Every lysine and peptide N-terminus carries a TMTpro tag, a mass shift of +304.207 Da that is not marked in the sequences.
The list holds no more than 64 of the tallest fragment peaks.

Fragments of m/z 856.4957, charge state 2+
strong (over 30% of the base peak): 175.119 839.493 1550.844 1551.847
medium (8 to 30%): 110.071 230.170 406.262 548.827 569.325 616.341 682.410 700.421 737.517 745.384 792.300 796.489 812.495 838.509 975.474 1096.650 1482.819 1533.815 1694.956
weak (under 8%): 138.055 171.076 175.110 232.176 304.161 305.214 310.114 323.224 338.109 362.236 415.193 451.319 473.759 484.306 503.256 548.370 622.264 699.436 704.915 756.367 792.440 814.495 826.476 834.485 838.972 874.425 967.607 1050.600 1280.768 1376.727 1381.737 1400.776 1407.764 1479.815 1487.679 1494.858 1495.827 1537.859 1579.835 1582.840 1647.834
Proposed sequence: KTEEIAQER
Estimated probability: 0.99
Modified residues: only the fixed ones; Calculated mass: 1710.9761 Da; Precursor error: +0.4 ppm; Matched intensity: 24%; From protein: Kinesin family member 13B (Kif13b, A0A286YCV9); Protein positions: 417-425; Organism: Mus musculus; Neutral mass: 1710.977 Da
Fragment ions: 175.119 y(1); 616.341 y(5); 745.384 y(6); 975.474 y(8); 548.827 b(4)++; 1096.650 b(4); 737.517 b(1); 305.214 cleaved tag; 503.256 y(4); 1280.768 b(6); 704.915 b(7)++; 874.425 y(7); 967.607 b(3); 304.161 y(2); 415.193 y(3)-NH3; 1537.859 b(8)

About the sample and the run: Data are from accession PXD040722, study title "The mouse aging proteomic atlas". Sample source (organism): Mus musculus. The sample: strain: C57BL/6J; genotype: wild type; mixed in run: ages 6, 15, 24 and 30 months. The digestion used trypsin. Instrument: Orbitrap Fusion Lumos.